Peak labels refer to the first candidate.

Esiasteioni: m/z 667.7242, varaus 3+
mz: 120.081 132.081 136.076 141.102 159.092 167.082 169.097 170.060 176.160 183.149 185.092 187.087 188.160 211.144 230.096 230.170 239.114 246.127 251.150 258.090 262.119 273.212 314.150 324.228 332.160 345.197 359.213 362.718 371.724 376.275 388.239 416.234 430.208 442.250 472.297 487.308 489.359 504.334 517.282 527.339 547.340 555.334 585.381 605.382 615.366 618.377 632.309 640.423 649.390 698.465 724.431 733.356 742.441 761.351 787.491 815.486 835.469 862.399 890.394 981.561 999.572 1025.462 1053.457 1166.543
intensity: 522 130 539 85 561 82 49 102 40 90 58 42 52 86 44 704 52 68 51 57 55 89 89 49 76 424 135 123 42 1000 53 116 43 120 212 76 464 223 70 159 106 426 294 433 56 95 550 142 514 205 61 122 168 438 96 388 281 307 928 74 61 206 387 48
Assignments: 376.275 y1, 504.334 y2, 605.382 y3, 742.441 y4, 371.724 y4²⁺, 345.197 b1, 442.250 b2, 555.334 b3, 815.486 b5, 999.572 b7, 487.308 y2-NH3, 724.431 y4-H2O, 362.718 y4-H2O²⁺, 981.561 b7-H2O, 527.339 a3, 787.491 a5, 314.150 internal-FPS-H2O, 324.228 internal-PIL, 332.160 internal-FPS, 120.081 F immonium, 230.170 whole tag
Suggested sequence: [TMT6plex]-DPILFPSFIHTQK[TMT6plex]
Estimated confidence: very high, 99%
PTMs: a TMT 6/10/11-plex tag on the N-terminus and a TMT 6/10/11-plex tag on K13; Molecular formula: C90[13C]8H151N19[15N]2O23; Precursor mass error: +0.3 ppm; Backbone bonds with an ion: 9 of 12; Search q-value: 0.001; Precursor neutral mass: 2000.151 Da; Residues whose order the peaks leave open: L4-F5, P6-S7, F8-I9

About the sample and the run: Recorded for this sample: organism: Eulimnogammarus verrucosus; material: whole body; setting: lake littoral, field collected. The protein sample was treated with trypsin for digestion. The instrument in this experiment was Q Exactive HF. The software merged each recognised isotope cluster into one peak at charge 1.